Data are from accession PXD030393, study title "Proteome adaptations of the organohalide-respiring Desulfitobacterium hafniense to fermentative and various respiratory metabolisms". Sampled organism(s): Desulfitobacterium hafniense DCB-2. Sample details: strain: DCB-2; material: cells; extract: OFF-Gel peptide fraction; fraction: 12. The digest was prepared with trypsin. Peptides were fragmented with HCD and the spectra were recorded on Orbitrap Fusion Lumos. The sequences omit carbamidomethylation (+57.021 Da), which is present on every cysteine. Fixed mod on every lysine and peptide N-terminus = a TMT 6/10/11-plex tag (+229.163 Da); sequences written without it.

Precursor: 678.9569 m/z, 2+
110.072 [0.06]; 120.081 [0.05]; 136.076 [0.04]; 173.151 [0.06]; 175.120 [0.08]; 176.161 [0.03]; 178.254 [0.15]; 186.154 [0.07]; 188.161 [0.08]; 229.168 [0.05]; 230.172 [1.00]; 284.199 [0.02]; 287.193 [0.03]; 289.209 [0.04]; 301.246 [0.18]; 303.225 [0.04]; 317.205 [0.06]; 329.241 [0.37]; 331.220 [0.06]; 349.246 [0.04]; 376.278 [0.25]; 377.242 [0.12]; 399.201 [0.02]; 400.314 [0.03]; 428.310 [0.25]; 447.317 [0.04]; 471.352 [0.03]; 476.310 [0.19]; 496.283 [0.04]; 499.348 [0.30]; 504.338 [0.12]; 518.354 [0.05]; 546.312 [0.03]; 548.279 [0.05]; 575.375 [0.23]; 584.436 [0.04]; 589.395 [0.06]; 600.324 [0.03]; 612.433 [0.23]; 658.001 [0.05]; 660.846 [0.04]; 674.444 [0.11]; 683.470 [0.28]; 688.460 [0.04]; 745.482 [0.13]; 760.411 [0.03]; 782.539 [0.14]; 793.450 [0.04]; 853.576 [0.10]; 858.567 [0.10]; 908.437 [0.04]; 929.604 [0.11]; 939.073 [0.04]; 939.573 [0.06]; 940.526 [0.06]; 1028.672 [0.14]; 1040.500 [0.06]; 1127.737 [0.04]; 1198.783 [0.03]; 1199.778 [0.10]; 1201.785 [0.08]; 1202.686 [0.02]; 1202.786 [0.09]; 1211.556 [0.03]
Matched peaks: 230.172 cleaved tag, 329.241 b1, 499.348 b3, 683.470 b5, 376.278 y1, 428.310 b2, 612.433 b4, 575.375 y3, 301.246 a1, 1028.672 y8, 782.539 b6, 745.482 y5, 504.338 y2, 929.604 y7, 674.444 y4, 858.567 y6, 853.576 b7, 584.436 a4, 471.352 a3, 400.314 a2, 284.199 VAL internal
Rank 1: VVALAVAQK, 0.99
Error: +6.4 ppm
Share of listed intensity explained: 63%
From protein: Uncharacterized protein (Dhaf_3280, B8G2E8)
Location: 110-118
Taxon: Desulfitobacterium hafniense
Observed mass: 1355.899 Da
Termini: one end was not made by the enzyme